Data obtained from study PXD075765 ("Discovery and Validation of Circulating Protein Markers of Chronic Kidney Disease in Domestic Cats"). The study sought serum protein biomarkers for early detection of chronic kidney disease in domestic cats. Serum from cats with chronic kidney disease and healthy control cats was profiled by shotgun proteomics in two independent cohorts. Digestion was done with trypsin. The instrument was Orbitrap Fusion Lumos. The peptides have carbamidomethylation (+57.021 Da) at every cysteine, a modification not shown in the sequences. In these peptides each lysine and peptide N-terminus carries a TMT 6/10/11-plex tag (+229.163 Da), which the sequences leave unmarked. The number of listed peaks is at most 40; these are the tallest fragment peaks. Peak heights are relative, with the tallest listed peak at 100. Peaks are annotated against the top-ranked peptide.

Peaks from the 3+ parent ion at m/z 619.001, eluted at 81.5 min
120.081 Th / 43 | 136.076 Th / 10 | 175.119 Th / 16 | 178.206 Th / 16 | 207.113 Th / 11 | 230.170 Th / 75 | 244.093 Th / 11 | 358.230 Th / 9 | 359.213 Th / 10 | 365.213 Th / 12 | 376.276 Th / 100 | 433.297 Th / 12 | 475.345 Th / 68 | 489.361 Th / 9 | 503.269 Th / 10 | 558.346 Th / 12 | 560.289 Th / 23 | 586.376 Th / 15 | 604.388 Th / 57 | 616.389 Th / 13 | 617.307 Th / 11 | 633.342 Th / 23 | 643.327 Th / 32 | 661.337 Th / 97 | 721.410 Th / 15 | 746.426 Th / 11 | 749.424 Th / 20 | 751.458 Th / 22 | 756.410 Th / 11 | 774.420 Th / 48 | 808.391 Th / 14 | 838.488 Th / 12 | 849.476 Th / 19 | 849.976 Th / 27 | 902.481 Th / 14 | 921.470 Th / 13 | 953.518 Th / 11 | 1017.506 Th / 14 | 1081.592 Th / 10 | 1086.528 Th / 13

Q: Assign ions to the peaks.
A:
ion	m/z
y1 +K	376.276
y2 +V	475.345
y3 +E	604.388
y4 +F	751.458
y5 +S	838.488
y6 +N[Deamidated]	953.518
b1 +E	359.213
b3 +SG	503.269
b4 +G	560.289
b5 +T	661.337
b6 +L	774.420
b7 +Q	902.481
b8 +N[Deamidated]	1017.506
y3-H2O	586.376
b5-H2O	643.327
b6-H2O	756.410
b9-H2O	1086.528
a5	633.342
a6	746.426
internal-QN[Deamidated]	244.093
Imm-F	120.081
whole tag	230.170

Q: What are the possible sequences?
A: ESGGTLQN[Deamidated]SFEVK 99%

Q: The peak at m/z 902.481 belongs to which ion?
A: The ion observed at m/z 902.481 is b7. It represents the first 7 residues (ESGGTLQ), charge 1+.

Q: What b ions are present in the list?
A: b1, b3, b4, b5, b6, b7 and b8.